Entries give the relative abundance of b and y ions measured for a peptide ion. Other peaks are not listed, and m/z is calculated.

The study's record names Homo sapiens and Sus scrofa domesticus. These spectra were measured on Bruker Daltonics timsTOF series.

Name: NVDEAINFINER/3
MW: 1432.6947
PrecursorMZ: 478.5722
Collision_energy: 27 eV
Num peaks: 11
329.146 506 b3
418.204 999 y3
458.188 221 b4
529.225 383 b5
531.289 396 y4
642.309 285 b6
678.357 460 y5
756.352 266 b7
792.400 214 y6
903.421 71 b8
905.484 545 y7

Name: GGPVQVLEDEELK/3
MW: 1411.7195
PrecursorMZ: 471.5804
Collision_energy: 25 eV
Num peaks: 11
260.197 298 y2
311.171 596 b4
389.239 480 y3
438.221 538 y7^2+
439.230 807 b5
518.282 355 y4
538.298 365 b6
633.309 884 y5
651.382 336 b7
762.352 999 y6
875.436 480 y7

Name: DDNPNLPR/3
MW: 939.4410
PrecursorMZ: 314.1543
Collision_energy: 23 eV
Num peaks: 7
231.061 115 b2
272.172 999 y2
345.104 262 b3
385.256 434 y3
442.157 212 b4
499.299 237 y4
596.352 105 y5

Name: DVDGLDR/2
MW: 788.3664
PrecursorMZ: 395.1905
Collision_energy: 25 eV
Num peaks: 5
290.146 279 y2
403.230 211 y3
460.251 588 y4
575.278 999 y5
674.347 245 y6

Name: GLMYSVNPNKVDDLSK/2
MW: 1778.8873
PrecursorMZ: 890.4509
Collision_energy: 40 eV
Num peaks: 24
234.145 591 y2
302.153 591 b3
347.229 999 y3
462.256 449 y4
465.217 433 b4
552.249 428 b5
577.283 352 y5
651.317 311 b6
676.351 856 y6
765.360 250 b7
804.446 510 y7
918.489 331 y8
976.456 301 b9
1015.542 703 y9
1104.551 224 b10
1129.585 770 y10
1203.619 240 b11
1228.653 403 y11
1315.685 285 y12
1318.646 92 b12
1433.673 229 b13
1478.749 122 y13
1546.757 245 b14
1609.789 46 y14

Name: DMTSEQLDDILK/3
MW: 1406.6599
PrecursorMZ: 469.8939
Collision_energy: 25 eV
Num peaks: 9
247.075 453 b2
260.197 446 y2
348.122 639 b3
435.154 367 b4
488.308 402 y4
564.197 273 b5
603.335 999 y5
716.419 503 y6
844.477 352 y7

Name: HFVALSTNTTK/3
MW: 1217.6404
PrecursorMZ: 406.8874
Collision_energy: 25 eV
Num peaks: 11
248.160 491 y2
285.135 560 b2
349.208 502 y3
384.203 728 b3
455.240 999 b4
463.251 936 y4
564.299 797 y5
568.324 352 b5
651.331 838 y6
655.356 531 b6
764.415 254 y7

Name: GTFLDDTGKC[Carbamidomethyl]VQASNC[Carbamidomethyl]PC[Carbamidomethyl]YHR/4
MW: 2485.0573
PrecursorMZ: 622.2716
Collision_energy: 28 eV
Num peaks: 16
312.178 229 y2
475.241 385 y3
547.219 372 y8^2+
597.777 411 b11^2+
635.272 464 y4
646.767 666 y10^2+
732.325 999 y5
750.330 424 b7
776.316 215 y12^2+
868.874 379 y14^2+
919.398 470 y15^2+
976.912 536 y16^2+
1006.398 202 y7
1006.419 268 b18^2+
1034.425 600 y17^2+
1093.430 444 y8

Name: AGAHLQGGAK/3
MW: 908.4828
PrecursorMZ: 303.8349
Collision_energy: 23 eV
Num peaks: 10
218.150 511 y2
332.193 999 y4
337.162 743 b4
355.701 929 y7^2+
391.219 732 y8^2+
460.251 639 y5
573.336 976 y6
692.347 755 b8
710.394 685 y7
781.432 441 y8

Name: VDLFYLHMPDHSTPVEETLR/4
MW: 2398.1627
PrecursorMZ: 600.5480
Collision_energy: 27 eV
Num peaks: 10
389.251 881 y3
518.293 776 y4
647.336 740 y5
690.841 999 y12^2+
728.340 435 b12^2+
746.404 400 y6
756.362 799 y13^2+
778.864 905 b13^2+
824.891 811 y14^2+
843.457 752 y7